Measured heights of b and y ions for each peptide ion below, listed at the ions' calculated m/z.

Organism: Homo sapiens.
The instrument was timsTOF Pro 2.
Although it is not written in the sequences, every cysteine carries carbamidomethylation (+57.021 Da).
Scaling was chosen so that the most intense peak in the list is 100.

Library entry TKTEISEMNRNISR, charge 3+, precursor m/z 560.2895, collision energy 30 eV
mz 1577.806 intensity 1 y13
mz 1190.583 intensity 2 b10
mz 920.439 intensity 4 b8
mz 789.407 intensity 18 y13++
mz 789.399 intensity 16 b7
mz 752.875 intensity 4 b13++
mz 725.359 intensity 100 y12++
mz 674.836 intensity 48 y11++
mz 660.356 intensity 4 b6
mz 610.314 intensity 22 y10++
mz 595.795 intensity 11 b10++
mz 573.324 intensity 8 b5
mz 553.772 intensity 14 y9++
mz 510.256 intensity 16 y8++
mz 489.278 intensity 4 y4
mz 460.240 intensity 7 b4
mz 445.735 intensity 7 y7++
mz 375.235 intensity 7 y3
mz 331.198 intensity 8 b3
mz 230.150 intensity 14 b2

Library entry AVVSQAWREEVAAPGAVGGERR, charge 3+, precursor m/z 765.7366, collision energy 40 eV
mz 1063.048 intensity 46 y20++
mz 1061.045 intensity 56 b21++
mz 898.489 intensity 84 b8
mz 898.485 intensity 13 y9
mz 801.433 intensity 55 y8
mz 742.388 intensity 41 b7
mz 699.360 intensity 47 y14++
mz 634.839 intensity 56 y13++
mz 578.791 intensity 76 b10++
mz 570.318 intensity 79 y12++
mz 520.783 intensity 100 y11++
mz 517.284 intensity 85 y4
mz 485.272 intensity 66 b5
mz 449.748 intensity 67 b8++
mz 331.220 intensity 77 y2

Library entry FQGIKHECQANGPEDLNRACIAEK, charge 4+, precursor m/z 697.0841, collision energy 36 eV
mz 1415.695 intensity 30 y12
mz 1370.627 intensity 24 b12
mz 1318.642 intensity 24 y11
mz 1255.587 intensity 27 b22++
mz 1199.563 intensity 32 b10
mz 1189.599 intensity 6 y10
mz 1128.526 intensity 25 b9
mz 1106.497 intensity 22 y19++
mz 1083.511 intensity 35 b19++
mz 1074.572 intensity 36 y9
mz 1037.968 intensity 88 y18++
mz 1000.467 intensity 21 b8
mz 973.446 intensity 58 y17++
mz 893.431 intensity 91 y16++
mz 856.378 intensity 30 b15++
mz 840.436 intensity 27 b7
mz 829.402 intensity 53 y15++
mz 793.883 intensity 100 y14++
mz 736.862 intensity 54 y13++
mz 711.394 intensity 38 b6
mz 708.351 intensity 86 y12++
mz 685.817 intensity 66 b12++
mz 657.306 intensity 52 b11++
mz 620.307 intensity 39 y5
mz 600.285 intensity 24 b10++
mz 595.303 intensity 54 y10++
mz 564.766 intensity 7 b9++
mz 537.790 intensity 76 y9++
mz 500.737 intensity 59 b8++
mz 460.277 intensity 60 y4
mz 347.193 intensity 43 y3
mz 333.156 intensity 100 b3
mz 276.134 intensity 45 b2

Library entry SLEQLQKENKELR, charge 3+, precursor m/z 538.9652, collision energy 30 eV
mz 916.521 intensity 37 y7
mz 707.886 intensity 100 y11++
mz 699.367 intensity 68 b6
mz 643.365 intensity 41 y10++
mz 579.336 intensity 100 y9++
mz 417.246 intensity 58 y3
mz 330.166 intensity 54 b3
mz 288.203 intensity 57 y2

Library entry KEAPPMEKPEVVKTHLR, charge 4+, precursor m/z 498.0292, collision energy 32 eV
mz 1078.637 intensity 32 y9
mz 1008.518 intensity 29 b9
mz 981.584 intensity 35 y8
mz 852.541 intensity 66 y7
mz 783.371 intensity 39 b7
mz 782.924 intensity 25 b14++
mz 782.437 intensity 63 y13++
mz 753.473 intensity 28 y6
mz 733.911 intensity 87 y12++
mz 654.405 intensity 35 y5
mz 654.328 intensity 37 b6
mz 603.870 intensity 57 y10++
mz 569.284 intensity 83 b10++
mz 539.822 intensity 83 y9++
mz 526.310 intensity 45 y4
mz 491.296 intensity 100 y8++
mz 426.774 intensity 83 y7++

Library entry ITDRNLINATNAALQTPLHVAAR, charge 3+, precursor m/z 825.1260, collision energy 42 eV
mz 1481.807 intensity 23 b14
mz 1368.723 intensity 30 b13
mz 1361.765 intensity 22 y13
mz 1297.686 intensity 21 b12
mz 1247.722 intensity 28 y12
mz 1226.649 intensity 28 b11
mz 1176.685 intensity 10 y11
mz 1114.611 intensity 34 b21++
mz 1112.606 intensity 22 b10
mz 1105.648 intensity 49 y10
mz 1029.558 intensity 62 b19++
mz 1011.558 intensity 26 b9
mz 994.555 intensity 39 y19++
mz 992.564 intensity 37 y9
mz 940.521 intensity 16 b8
mz 864.505 intensity 100 y8
mz 855.960 intensity 34 b16++
mz 826.478 intensity 12 b7
mz 824.450 intensity 49 y16++
mz 805.436 intensity 5 b15++
mz 767.428 intensity 38 y15++
mz 763.457 intensity 70 y7
mz 731.910 intensity 59 y14++
mz 713.394 intensity 58 b6
mz 684.865 intensity 93 b13++
mz 681.386 intensity 32 y13++
mz 666.405 intensity 25 y6
mz 649.347 intensity 70 b12++
mz 624.365 intensity 41 y12++
mz 613.828 intensity 57 b11++
mz 600.310 intensity 22 b5
mz 588.846 intensity 47 y11++
mz 556.807 intensity 36 b10++
mz 553.327 intensity 58 y10++
mz 553.320 intensity 34 y5
mz 506.283 intensity 41 b9++
mz 496.785 intensity 28 y9++
mz 470.764 intensity 42 b8++
mz 432.756 intensity 32 y8++
mz 416.262 intensity 39 y4
mz 382.232 intensity 47 y7++
mz 317.193 intensity 51 y3

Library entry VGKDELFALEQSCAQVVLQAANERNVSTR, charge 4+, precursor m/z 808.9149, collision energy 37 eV
mz 1187.101 intensity 19 y21++
mz 1130.559 intensity 48 y20++
mz 1102.578 intensity 42 b10
mz 1066.037 intensity 30 y19++
mz 1058.541 intensity 33 b19++
mz 1002.008 intensity 46 y18++
mz 994.512 intensity 40 b18++
mz 975.497 intensity 26 y8
mz 973.535 intensity 51 b9
mz 958.492 intensity 58 y17++
mz 888.435 intensity 27 b16++
mz 878.477 intensity 28 y16++
mz 861.454 intensity 44 y7
mz 860.451 intensity 41 b8
mz 842.958 intensity 42 y15++
mz 838.901 intensity 30 b15++
mz 789.414 intensity 25 b7
mz 778.929 intensity 34 y14++
mz 739.353 intensity 46 b13++
mz 729.395 intensity 100 y13++
mz 679.860 intensity 63 y12++
mz 659.338 intensity 37 b12++
mz 642.346 intensity 44 b6
mz 623.318 intensity 62 y11++
mz 559.289 intensity 36 y10++
mz 551.793 intensity 75 b10++
mz 529.262 intensity 48 b5
mz 487.271 intensity 31 b9++
mz 430.729 intensity 43 b8++
mz 363.199 intensity 37 y3

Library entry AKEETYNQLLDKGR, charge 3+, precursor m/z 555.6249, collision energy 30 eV
mz 964.437 intensity 30 b8
mz 943.532 intensity 28 y8
mz 836.378 intensity 58 b7
mz 829.489 intensity 14 y7
mz 797.415 intensity 51 y13++
mz 745.878 intensity 64 b13++
mz 733.368 intensity 100 y12++
mz 722.336 intensity 20 b6
mz 701.430 intensity 40 y6
mz 668.846 intensity 42 y11++
mz 588.346 intensity 67 y5
mz 559.272 intensity 15 b5
mz 553.801 intensity 28 y9++
mz 475.262 intensity 45 y4
mz 458.225 intensity 50 b4
mz 360.235 intensity 62 y3
mz 329.182 intensity 47 b3
mz 232.140 intensity 65 y2

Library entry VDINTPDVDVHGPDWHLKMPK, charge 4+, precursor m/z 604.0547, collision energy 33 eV
mz 1345.683 intensity 37 y11
mz 1208.625 intensity 23 y10
mz 1085.523 intensity 44 b19++
mz 986.491 intensity 75 y17++
mz 939.523 intensity 17 y7
mz 935.967 intensity 100 y16++
mz 887.441 intensity 76 y15++
mz 829.927 intensity 61 y14++
mz 780.393 intensity 30 y13++
mz 755.357 intensity 29 b7
mz 753.444 intensity 47 y6
mz 722.880 intensity 97 y12++
mz 673.345 intensity 50 y11++
mz 616.385 intensity 30 y5
mz 604.816 intensity 55 y10++
mz 603.293 intensity 70 b11++
mz 543.277 intensity 63 b5
mz 503.301 intensity 37 y4
mz 470.265 intensity 66 y7++
mz 377.226 intensity 60 y6++
mz 375.206 intensity 74 y3
mz 244.166 intensity 73 y2

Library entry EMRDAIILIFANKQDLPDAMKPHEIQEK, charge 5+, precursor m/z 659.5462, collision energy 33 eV
mz 1210.625 intensity 42 y10
mz 1139.588 intensity 8 y9
mz 1120.062 intensity 42 y19++
mz 1055.592 intensity 62 b9
mz 1011.010 intensity 77 y17++
mz 1008.547 intensity 47 y8
mz 942.508 intensity 43 b8
mz 889.941 intensity 38 y15++
mz 880.452 intensity 80 y7
mz 879.964 intensity 36 b15++
mz 829.424 intensity 55 b7
mz 768.398 intensity 90 y13++
mz 716.340 intensity 50 b6
mz 711.856 intensity 74 y12++
mz 663.330 intensity 50 y11++
mz 646.341 intensity 55 y5
mz 603.255 intensity 100 b5
mz 532.218 intensity 51 b4
mz 517.298 intensity 28 y4
mz 440.730 intensity 26 y7++
mz 404.214 intensity 15 y3
mz 358.673 intensity 7 b6++

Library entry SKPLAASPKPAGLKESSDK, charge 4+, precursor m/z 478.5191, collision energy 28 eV
mz 1256.684 intensity 6 y12
mz 1048.615 intensity 25 b11
mz 1031.537 intensity 92 y10
mz 934.484 intensity 38 y9
mz 863.447 intensity 38 y8
mz 806.425 intensity 36 y7
mz 799.941 intensity 60 y16++
mz 743.399 intensity 84 y15++
mz 707.880 intensity 54 y14++
mz 693.341 intensity 60 y6
mz 672.362 intensity 86 y13++
mz 628.846 intensity 49 y12++
mz 580.320 intensity 25 y11++
mz 568.345 intensity 16 b6
mz 565.246 intensity 28 y5
mz 553.322 intensity 34 b12++
mz 516.272 intensity 77 y10++
mz 467.746 intensity 61 y9++
mz 436.204 intensity 100 y4
mz 347.174 intensity 48 y6++
mz 313.187 intensity 56 b3
mz 262.140 intensity 53 y2

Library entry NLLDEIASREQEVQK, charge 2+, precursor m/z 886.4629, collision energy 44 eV
mz 1497.754 intensity 77 b13
mz 1398.686 intensity 59 b12
mz 1269.643 intensity 59 b11
mz 1187.638 intensity 97 y10
mz 1141.585 intensity 53 b10
mz 1074.554 intensity 50 y9
mz 916.485 intensity 24 y7
mz 585.288 intensity 100 b5
mz 503.282 intensity 60 y4
mz 374.240 intensity 66 y3
mz 341.218 intensity 52 b3
mz 275.171 intensity 77 y2

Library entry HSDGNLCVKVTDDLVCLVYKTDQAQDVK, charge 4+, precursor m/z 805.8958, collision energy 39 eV
mz 1331.136 intensity 35 b23++
mz 1219.136 intensity 42 y21++
mz 1195.595 intensity 35 y10
mz 1169.602 intensity 48 y20++
mz 1105.554 intensity 43 y19++
mz 1056.020 intensity 60 y18++
mz 1032.532 intensity 52 y9
mz 1013.490 intensity 67 b18++
mz 1011.468 intensity 44 b9
mz 907.414 intensity 52 b16++
mz 904.437 intensity 53 y8
mz 883.373 intensity 60 b8
mz 827.399 intensity 54 b15++
mz 803.389 intensity 69 y7
mz 784.393 intensity 75 y13++
mz 784.304 intensity 49 b7
mz 777.865 intensity 55 b14++
mz 721.322 intensity 72 b13++
mz 688.362 intensity 27 y6
mz 663.809 intensity 45 b12++
mz 624.274 intensity 18 b6
mz 606.296 intensity 72 b11++
mz 598.301 intensity 100 y10++
mz 560.304 intensity 57 y5
mz 555.772 intensity 42 b10++
mz 511.190 intensity 47 b5